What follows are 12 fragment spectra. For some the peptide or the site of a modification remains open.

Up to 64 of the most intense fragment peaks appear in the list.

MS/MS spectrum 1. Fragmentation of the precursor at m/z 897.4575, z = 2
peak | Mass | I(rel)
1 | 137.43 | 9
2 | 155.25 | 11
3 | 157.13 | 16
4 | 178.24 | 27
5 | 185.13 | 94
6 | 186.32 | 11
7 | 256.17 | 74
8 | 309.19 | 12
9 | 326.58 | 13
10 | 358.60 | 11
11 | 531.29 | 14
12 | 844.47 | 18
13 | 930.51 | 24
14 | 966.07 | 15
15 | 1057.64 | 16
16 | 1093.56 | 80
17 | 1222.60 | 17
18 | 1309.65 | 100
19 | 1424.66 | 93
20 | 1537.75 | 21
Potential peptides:
1. LAALDSEYSAQLENLR at M+1 (confidence 0.90)
Explained intensity: 79%
Labelled peaks: 157.13 a2+, 185.13 b2+, 256.17 b3+, 531.29 y4+, 930.51 y8+, 1093.56 y9+, 1222.60 y10+, 1309.65 y11+, 1424.66 y12+, 1537.75 y13+

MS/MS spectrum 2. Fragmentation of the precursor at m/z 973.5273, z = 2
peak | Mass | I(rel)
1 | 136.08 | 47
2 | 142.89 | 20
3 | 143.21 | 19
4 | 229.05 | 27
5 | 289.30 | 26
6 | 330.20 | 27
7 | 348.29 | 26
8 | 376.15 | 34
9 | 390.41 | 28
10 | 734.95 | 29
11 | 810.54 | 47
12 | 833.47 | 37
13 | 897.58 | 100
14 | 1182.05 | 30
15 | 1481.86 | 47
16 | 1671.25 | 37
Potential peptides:
1. ETYANEDIISPILNILK (confidence 0.60)
Labelled peaks: 136.08 imm(Y), 376.15 b3-H2O+, 810.54 y7+, 897.58 y8+, 1481.86 y13+

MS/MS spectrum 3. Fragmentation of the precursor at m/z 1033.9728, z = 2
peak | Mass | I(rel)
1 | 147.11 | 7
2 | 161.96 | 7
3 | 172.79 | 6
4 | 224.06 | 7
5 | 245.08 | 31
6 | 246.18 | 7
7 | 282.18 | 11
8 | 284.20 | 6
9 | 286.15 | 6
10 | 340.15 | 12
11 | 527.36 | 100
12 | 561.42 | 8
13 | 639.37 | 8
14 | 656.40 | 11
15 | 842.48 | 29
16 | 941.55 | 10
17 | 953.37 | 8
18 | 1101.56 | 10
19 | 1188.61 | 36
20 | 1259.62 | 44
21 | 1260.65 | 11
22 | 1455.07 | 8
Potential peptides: unassigned

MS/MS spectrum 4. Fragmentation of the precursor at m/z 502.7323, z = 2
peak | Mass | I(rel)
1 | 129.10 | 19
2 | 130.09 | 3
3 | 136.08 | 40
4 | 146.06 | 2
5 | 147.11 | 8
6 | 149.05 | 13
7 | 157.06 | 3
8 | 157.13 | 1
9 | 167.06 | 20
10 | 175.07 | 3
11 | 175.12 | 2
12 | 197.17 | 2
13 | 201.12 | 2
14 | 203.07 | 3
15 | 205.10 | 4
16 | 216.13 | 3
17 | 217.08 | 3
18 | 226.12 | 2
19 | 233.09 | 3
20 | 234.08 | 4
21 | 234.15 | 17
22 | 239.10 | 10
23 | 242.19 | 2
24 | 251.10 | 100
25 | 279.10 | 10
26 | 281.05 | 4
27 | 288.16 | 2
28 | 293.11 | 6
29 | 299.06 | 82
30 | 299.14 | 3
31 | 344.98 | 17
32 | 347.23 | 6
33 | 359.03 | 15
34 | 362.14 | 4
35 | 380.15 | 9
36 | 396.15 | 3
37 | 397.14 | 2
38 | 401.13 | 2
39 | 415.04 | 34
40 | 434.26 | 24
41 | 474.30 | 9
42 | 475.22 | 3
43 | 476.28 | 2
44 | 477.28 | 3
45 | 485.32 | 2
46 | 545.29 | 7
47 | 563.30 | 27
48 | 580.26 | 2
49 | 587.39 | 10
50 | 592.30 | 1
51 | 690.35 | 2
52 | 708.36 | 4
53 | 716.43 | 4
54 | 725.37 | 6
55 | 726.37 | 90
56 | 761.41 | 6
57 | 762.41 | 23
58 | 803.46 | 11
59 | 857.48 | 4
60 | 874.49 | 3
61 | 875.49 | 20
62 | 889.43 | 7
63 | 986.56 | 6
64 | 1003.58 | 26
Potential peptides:
1. DYTYIDSK (confidence 0.70)
Labelled peaks: 129.10 y1-H2O+, 130.09 y1-NH3+, 136.08 imm(Y), 147.11 y1+, 216.13 y2-H2O+, 234.15 y2+, 251.10 a2+, 279.10 b2+, 362.14 b3-H2O+, 380.15 b3+, 708.36 y6-H2O+, 726.37 y6+, 889.43 y7+

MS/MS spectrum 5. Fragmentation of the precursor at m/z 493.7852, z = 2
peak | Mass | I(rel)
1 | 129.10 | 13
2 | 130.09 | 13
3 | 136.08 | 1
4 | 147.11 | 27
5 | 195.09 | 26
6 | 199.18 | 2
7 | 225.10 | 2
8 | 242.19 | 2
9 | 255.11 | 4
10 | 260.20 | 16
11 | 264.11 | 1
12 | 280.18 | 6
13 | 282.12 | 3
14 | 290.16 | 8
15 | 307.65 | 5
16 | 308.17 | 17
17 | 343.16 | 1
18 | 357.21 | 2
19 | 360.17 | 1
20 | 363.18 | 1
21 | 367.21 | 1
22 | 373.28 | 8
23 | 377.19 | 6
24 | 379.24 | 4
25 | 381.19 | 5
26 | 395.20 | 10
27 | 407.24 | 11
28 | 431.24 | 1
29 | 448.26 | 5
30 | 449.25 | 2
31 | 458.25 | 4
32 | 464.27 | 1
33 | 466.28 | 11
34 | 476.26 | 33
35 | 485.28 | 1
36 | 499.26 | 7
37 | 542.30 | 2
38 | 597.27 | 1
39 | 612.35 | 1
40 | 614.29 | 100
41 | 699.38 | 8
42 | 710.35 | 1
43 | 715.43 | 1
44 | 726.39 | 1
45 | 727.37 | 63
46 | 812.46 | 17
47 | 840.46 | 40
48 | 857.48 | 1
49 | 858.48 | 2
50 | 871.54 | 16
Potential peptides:
1. DRLNDILK (confidence 0.50)
2. RDINDLLK (confidence 0.40)
Labelled peaks for the leading candidate: 129.10 y1-H2O+, 130.09 y1-NH3+, 147.11 y1+, 242.19 y2-H2O+, 255.11 b2-NH3+, 260.20 y2+, 307.65 b5++, 343.16 int. LND, 367.21 b3-H2O+, 373.28 y3+, 485.28 prec-NH3++, 499.26 b4+, 597.27 b5-NH3+, 614.29 b5+, 699.38 a6+, 710.35 b6-NH3+, 715.43 y6+, 727.37 b6+, 812.46 a7+, 840.46 b7+, 871.54 y7+

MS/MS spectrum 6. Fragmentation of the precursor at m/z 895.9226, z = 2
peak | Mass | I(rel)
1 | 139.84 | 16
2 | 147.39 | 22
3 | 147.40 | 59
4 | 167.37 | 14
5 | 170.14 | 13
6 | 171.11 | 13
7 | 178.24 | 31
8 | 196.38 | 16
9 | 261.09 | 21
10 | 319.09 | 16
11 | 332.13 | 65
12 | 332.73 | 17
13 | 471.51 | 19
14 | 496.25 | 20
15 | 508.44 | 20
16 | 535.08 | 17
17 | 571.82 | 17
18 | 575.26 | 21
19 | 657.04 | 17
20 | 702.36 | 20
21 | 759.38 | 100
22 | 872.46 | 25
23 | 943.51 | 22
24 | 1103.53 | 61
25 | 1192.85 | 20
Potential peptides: unidentified

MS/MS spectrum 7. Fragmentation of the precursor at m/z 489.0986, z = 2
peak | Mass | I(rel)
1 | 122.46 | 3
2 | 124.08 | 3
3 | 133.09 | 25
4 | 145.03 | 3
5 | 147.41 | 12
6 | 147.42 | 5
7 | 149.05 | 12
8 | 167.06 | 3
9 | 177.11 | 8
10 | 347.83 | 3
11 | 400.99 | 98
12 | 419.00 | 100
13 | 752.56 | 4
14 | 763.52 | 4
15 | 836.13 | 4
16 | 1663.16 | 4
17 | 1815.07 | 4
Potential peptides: unassigned

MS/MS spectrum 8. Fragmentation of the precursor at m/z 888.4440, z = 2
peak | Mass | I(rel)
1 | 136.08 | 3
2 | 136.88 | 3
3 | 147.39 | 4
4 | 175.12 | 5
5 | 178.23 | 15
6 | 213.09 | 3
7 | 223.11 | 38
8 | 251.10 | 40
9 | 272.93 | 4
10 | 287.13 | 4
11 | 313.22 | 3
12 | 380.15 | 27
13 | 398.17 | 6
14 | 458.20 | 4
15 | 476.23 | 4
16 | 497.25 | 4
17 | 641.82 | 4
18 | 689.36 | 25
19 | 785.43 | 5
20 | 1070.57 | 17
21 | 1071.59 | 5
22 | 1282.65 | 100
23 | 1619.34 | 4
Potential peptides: not identified

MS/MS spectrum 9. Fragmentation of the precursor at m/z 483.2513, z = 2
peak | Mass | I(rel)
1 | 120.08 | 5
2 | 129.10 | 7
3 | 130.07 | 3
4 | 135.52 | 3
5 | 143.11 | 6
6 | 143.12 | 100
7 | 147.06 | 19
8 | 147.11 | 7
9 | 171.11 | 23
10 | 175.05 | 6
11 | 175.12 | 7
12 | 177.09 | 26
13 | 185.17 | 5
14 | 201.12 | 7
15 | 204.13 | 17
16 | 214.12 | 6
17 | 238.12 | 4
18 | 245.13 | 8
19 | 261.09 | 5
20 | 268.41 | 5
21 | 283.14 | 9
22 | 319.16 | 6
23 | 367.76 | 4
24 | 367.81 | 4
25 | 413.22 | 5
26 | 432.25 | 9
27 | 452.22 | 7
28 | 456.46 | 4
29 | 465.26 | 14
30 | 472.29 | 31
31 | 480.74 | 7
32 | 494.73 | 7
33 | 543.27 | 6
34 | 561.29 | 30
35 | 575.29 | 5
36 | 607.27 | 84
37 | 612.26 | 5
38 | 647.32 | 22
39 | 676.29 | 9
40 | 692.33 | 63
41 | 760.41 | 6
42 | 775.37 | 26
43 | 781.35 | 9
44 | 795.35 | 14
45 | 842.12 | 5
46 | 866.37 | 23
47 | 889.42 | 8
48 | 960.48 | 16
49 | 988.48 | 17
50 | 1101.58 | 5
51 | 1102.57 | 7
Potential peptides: not identified

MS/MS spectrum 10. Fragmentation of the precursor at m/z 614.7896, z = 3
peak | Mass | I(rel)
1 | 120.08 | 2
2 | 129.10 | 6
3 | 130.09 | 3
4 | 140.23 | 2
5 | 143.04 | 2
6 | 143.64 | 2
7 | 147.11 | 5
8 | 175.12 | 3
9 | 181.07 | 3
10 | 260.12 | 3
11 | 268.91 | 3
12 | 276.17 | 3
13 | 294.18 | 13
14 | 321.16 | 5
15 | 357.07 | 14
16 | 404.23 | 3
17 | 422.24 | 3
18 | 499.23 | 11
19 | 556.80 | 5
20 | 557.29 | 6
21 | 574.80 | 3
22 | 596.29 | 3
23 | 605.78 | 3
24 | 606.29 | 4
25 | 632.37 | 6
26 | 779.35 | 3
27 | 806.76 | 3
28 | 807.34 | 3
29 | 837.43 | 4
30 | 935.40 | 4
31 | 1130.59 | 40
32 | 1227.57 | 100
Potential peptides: no reliable match

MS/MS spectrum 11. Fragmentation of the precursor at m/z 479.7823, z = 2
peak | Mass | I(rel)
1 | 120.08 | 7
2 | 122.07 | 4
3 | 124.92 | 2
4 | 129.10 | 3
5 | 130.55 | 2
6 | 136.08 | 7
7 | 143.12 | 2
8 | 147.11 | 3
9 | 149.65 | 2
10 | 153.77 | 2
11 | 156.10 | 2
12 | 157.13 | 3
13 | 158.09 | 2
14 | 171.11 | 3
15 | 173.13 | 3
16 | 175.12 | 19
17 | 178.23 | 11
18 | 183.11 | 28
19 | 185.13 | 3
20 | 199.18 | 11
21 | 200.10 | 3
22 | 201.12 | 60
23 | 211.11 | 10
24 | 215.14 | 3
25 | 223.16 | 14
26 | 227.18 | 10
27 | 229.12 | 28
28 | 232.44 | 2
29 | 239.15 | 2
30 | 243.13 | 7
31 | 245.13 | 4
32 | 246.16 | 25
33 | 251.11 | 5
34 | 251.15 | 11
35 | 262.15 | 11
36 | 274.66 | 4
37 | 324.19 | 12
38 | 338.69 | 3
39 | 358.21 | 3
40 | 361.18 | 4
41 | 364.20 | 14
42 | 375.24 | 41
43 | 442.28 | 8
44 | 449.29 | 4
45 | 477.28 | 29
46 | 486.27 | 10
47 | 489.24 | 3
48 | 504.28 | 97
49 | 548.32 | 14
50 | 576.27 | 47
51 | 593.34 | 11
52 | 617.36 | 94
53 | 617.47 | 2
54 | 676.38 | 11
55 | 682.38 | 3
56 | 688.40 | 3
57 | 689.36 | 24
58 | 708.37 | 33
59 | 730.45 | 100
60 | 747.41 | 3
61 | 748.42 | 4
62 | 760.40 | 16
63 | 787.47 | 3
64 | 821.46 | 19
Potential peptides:
1. EVLLEISR (confidence 0.98)
Explained intensity: 56%
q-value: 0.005
Labelled peaks: 158.09 y1-NH3+, 175.12 y1+, 199.18 int. LL-CO, 201.12 a2+, 211.11 b2-H2O+, 215.14 int. LE-CO, 227.18 int. LL, 229.12 b2+, 243.13 int. LE, 245.13 y2-NH3+, 262.15 y2+, 324.19 b3-H2O+, 358.21 y3-NH3+, 375.24 y3+, 486.27 y4-H2O+, 504.28 y4+, 617.36 y5+, 730.45 y6+

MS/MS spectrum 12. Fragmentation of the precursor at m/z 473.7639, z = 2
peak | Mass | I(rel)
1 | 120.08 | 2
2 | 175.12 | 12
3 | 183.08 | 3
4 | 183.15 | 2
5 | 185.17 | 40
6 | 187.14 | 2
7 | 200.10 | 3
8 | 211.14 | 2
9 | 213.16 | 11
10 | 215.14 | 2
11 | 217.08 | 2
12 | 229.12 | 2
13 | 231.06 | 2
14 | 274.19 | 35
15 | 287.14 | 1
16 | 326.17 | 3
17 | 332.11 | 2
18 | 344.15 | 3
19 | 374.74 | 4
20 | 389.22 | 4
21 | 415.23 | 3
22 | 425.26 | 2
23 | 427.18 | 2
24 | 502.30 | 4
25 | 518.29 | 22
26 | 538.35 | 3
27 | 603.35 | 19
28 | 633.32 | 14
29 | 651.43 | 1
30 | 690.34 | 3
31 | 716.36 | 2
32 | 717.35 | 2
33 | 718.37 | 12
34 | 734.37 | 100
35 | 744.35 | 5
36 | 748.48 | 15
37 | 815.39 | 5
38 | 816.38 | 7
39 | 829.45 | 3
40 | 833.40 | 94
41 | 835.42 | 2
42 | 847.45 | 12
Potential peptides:
1. VITDTLER (confidence 0.95)
Explained intensity: 49%
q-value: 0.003
Labelled peaks: 175.12 y1+, 185.17 a2+, 187.14 int. IT-CO, 213.16 b2+, 215.14 int. IT, 217.08 int. TD, 287.14 y2-NH3+, 415.23 y7-H2O++, 518.29 y4+, 633.32 y5+, 716.36 y6-H2O+, 717.35 y6-NH3+, 734.37 y6+, 829.45 y7-H2O+, 847.45 y7+

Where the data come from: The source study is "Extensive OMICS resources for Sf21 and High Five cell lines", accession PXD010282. The study covers Spodoptera frugiperda and Trichoplusia ni. Cleaved with trypsin. The peak lists were processed by MaxQuant, which moves fragments of known charge to their 1+ m/z.